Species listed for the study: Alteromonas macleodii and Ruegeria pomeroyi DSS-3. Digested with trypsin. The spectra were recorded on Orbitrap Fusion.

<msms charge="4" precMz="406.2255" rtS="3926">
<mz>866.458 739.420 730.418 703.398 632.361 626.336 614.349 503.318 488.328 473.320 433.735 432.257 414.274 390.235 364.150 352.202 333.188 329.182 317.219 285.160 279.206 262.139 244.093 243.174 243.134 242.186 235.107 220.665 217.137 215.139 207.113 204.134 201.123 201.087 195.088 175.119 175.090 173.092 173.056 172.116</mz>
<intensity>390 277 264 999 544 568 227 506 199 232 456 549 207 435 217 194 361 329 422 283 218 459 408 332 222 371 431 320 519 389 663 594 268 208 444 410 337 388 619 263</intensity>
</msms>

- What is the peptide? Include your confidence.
  LKTAVDGAYAELKDK
Probability correct: 99%

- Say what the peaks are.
  262.139 -> y2; 390.235 -> y3; 503.318 -> y4; 632.361 -> y5; 703.398 -> y6; 352.202 -> y6²⁺; 866.458 -> y7; 433.735 -> y7²⁺; 242.186 -> b2; 414.274 -> b4; 614.349 -> y5-H2O; 244.093 -> int DGA; 364.150 -> int YAE